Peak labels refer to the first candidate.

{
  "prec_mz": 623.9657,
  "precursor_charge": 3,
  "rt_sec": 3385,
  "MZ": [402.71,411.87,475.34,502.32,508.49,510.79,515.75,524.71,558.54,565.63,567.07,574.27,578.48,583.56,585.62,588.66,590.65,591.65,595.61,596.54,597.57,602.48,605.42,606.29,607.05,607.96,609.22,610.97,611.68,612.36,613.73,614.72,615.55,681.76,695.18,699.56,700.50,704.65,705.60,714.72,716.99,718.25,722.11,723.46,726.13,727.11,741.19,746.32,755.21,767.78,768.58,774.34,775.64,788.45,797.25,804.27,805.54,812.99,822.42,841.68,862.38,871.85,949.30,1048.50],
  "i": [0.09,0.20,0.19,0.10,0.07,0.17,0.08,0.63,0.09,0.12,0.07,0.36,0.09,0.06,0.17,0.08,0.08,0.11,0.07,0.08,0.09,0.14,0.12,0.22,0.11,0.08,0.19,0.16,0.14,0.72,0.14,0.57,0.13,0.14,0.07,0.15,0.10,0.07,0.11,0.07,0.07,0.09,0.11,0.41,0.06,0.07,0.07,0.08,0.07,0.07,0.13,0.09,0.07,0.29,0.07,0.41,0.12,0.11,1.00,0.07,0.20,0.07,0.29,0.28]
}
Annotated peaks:
609.22 → y5
723.46 → y6
822.42 → y7
411.87 → y7^2
610.97 → y11^2
797.25 → y14^2
949.30 → b8
475.34 → b8^2
1048.50 → b9
524.71 → b9^2
574.27 → b10^2
681.76 → b12^2
812.99 → b14^2
862.38 → b15^2
746.32 → b13-H2O^2
Ranked matches:
1) YLEDEQNGVVNTFDVK, fairly high
Modified residues: none; Formula: C82H124N20O30; Precursor error: -2.1 ppm; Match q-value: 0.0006

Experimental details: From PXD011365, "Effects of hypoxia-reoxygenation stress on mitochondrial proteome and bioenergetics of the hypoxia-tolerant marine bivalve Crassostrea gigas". The specimen is from Magallana gigas. Recorded for this sample: material: gill mitochondria. Protein cleavage by trypsin. Fragmented by CID. Fragment m/z values are accurate only to about 0.5.